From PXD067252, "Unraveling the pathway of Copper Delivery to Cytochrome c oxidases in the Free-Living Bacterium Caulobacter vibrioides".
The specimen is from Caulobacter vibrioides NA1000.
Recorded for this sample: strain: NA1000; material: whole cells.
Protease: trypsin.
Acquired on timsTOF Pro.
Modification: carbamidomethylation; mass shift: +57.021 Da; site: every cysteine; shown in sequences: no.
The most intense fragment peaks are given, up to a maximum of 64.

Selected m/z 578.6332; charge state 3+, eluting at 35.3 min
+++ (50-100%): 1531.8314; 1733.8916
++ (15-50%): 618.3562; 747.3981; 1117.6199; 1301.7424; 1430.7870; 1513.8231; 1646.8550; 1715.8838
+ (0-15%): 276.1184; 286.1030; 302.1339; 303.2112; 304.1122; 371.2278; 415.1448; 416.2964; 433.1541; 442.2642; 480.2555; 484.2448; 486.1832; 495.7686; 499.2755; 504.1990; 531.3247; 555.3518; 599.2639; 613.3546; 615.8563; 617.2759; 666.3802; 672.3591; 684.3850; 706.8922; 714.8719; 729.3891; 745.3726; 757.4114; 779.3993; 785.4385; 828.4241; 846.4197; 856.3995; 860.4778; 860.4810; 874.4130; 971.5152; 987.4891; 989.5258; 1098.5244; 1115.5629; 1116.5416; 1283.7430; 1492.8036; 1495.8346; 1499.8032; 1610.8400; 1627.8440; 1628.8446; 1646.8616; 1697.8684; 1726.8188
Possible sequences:
* SDTEALKELESDLKR (prob. 0.99)
Chemical formula: C72H124N20O29
Calculated mass: 1732.8843 Da
Precursor mass error: -3.8 ppm
Cleavages seen: 13 of 14
Protein match: ATP-dependent clp protease ATP-binding subunit ClpA (clpA, A0A0H3C9D6)
Neutral mass: 1732.878 Da
Fragment annotation: 276.1184 a3 | 286.1030 b3-18 | 302.1339 internal-TEA | 303.2112 y2 | 304.1122 b3 | 371.2278 internal-LKE | 415.1448 b4-18 | 416.2964 y3 | 433.1541 b4 | 442.2642 internal-EALK | 486.1832 b5-18 | 531.3247 y4 | 599.2639 b6-18 | 615.8563 y10^2 | 617.2759 b6 | 618.3562 y5 | 706.8922 y12-18^2 | 729.3891 y6-18 | 745.3726 b7 | 747.3981 y6 | 757.4114 y13-18^2 | 846.4197 a8 | 856.3995 b8-18 | 860.4810 y7 | 874.4130 b8 | 971.5152 y8-18 | 987.4891 b9 | 989.5258 y8 | 1098.5244 b10-18 | 1116.5416 b10 | 1117.6199 y9 | 1283.7430 y11-18 | 1301.7424 y11 | 1430.7870 y12 | 1513.8231 y13-18 | 1531.8314 y13 | 1628.8446 y14-18 | 1646.8616 y14 | 1733.8916 precursor